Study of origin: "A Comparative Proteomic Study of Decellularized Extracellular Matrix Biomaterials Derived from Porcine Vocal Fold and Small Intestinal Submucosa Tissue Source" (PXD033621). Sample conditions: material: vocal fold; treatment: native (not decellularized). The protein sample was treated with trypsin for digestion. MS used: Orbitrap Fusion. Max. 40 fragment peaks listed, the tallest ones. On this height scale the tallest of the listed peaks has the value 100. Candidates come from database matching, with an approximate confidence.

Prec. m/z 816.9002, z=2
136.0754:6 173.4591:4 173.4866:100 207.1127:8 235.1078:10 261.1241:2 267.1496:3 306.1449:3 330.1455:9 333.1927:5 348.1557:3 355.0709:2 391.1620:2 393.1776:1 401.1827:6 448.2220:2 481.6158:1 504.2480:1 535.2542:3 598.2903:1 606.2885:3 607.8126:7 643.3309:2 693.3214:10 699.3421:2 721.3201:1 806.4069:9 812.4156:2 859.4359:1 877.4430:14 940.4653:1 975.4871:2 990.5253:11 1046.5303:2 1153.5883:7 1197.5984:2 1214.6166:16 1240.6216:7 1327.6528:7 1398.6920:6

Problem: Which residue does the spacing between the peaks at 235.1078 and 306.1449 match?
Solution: Here the gap is 71.0371, a match for alanine (A) with its residue mass of 71.0371.

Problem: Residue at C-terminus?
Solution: Lysine (K)

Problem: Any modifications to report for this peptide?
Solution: None to report.

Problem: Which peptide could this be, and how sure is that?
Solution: YAASSYLALSASDWK (prob. 99%)

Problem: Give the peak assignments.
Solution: 136.0754 is Imm-Y, 207.1127 is a2+, 235.1078 is b2+, 306.1449 is b3+, 333.1927 is y2+, 393.1776 is b4+, 448.2220 is y3+, 535.2542 is y4+, 606.2885 is y5+, 693.3214 is y6+, 806.4069 is y7+, 859.4359 is y8-H2O+, 877.4430 is y8+, 990.5253 is y9+, 1153.5883 is y10+, 1240.6216 is y11+, 1327.6528 is y12+, 1398.6920 is y13+

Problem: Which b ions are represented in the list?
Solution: b2, b3 and b4.

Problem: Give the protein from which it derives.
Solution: Ig lambda chain C region (P01846), residues 65 to 79 (shared; other genes: 12).